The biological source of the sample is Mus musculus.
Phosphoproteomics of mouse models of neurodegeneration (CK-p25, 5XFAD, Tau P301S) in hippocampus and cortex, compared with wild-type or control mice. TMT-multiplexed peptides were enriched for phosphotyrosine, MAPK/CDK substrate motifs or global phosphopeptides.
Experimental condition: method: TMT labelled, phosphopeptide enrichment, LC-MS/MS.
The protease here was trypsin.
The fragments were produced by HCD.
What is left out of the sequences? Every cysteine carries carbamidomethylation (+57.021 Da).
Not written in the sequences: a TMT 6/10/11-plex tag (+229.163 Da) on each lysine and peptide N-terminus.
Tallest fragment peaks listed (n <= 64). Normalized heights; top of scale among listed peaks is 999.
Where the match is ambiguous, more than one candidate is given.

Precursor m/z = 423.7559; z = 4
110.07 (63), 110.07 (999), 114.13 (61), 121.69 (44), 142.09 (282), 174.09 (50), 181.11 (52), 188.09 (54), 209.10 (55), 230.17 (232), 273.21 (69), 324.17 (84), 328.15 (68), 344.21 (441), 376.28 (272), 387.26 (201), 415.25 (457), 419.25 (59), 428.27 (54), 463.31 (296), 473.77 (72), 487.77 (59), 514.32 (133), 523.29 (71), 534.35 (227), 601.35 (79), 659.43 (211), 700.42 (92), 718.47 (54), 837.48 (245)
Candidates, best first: {"NAVSVHHALASK": "99%"}
Calculated monoisotopic mass: 1690.9884 Da | Precursor error: +3.6 ppm | Bonds covered: 11 of 11 | Source protein: PH and SEC7 domain-containing protein 3 (Psd3, Q2PFD7) | Species: Mus musculus | Precursor neutral mass: 1690.994 Da | Residues the ladder does not order: none
Assignments: 110.07 (immonium H) | 181.11 (internal HA-CO) | 209.10 (internal HA) | 230.17 (cleaved tag) | 324.17 (internal SVH) | 344.21 (b1+) | 376.28 (y1+) | 387.26 (a2+) | 415.25 (b2+) | 419.25 (b6++) | 428.27 (y6++) | 463.31 (y2+) | 487.77 (b7++) | 514.32 (b3+) | 523.29 (b8++) | 534.35 (y3+) | 601.35 (b4+) | 700.42 (b5+) | 718.47 (y5+) | 837.48 (b6+)